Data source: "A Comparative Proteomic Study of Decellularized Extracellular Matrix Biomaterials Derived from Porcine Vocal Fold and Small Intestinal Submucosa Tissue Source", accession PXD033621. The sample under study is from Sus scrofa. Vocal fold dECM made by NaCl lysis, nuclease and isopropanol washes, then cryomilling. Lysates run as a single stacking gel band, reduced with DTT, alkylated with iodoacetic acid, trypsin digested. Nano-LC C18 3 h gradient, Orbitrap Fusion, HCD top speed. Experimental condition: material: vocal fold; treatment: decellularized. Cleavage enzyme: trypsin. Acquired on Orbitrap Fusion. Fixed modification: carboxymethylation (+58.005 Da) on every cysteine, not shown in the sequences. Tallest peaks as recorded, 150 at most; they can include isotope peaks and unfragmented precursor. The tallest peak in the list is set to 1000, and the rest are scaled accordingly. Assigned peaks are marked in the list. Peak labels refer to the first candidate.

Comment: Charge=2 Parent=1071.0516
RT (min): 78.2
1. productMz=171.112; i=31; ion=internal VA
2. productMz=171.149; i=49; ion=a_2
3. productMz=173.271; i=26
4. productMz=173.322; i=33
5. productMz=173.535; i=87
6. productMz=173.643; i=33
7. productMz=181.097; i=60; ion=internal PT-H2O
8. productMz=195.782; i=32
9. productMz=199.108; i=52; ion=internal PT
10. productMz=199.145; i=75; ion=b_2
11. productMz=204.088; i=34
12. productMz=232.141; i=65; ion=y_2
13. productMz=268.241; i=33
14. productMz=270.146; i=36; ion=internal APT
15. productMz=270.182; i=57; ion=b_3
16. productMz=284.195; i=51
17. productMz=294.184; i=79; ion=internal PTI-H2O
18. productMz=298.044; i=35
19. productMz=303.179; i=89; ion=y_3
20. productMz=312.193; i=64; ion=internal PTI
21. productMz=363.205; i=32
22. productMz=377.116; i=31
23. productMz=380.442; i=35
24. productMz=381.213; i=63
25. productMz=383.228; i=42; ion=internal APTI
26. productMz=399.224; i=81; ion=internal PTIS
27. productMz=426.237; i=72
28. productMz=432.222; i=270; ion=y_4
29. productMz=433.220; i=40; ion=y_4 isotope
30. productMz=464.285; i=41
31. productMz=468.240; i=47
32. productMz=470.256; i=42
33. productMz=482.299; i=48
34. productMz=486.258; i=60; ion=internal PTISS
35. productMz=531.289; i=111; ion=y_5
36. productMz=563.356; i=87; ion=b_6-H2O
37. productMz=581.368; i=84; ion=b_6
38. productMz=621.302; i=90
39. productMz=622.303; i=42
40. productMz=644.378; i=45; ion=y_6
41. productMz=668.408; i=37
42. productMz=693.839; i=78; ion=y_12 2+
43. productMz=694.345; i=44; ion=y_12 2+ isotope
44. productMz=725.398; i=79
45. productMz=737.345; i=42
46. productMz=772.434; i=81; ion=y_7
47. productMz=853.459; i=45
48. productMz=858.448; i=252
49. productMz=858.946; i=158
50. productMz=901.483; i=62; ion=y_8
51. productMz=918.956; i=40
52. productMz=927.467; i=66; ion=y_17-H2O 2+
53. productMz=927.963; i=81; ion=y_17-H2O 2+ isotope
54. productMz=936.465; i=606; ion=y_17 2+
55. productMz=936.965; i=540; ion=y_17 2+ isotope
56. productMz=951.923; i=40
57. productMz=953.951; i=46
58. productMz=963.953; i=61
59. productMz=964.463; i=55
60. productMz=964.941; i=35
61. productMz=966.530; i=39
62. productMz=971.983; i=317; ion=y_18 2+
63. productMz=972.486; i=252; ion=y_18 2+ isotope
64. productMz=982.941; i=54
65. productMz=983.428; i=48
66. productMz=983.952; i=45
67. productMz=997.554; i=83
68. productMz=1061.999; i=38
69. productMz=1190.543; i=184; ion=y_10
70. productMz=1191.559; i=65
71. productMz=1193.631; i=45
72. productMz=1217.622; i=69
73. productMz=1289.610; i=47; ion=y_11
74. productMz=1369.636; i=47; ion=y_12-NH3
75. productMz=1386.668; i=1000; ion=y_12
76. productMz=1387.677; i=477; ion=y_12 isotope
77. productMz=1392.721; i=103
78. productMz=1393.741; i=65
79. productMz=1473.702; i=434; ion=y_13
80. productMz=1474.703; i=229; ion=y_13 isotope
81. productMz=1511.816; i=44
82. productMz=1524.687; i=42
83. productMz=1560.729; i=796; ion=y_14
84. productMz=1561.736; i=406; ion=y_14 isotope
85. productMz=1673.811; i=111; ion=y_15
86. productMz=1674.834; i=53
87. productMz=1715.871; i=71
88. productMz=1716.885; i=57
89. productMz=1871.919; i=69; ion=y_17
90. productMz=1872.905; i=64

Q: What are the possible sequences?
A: VVAPTISSPVCQEQLVEAGR
ID confidence: very high, 99%

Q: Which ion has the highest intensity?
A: The signal at m/z 1386.668 corresponds to y_12, namely the last 12 residues (PVCQEQLVEAGR), charge 1+.

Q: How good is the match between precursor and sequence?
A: The error is +2.4 ppm, given a calculated m/z of 1071.0490.

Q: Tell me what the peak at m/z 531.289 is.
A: The identity of the m/z 531.289 peak is y_5: the last 5 residues (VEAGR), charge 1+.

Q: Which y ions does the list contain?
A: y2, y3, y4, y5, y6, y7, y8, y10, y11, y12, y13, y14, y15, y17 and y18.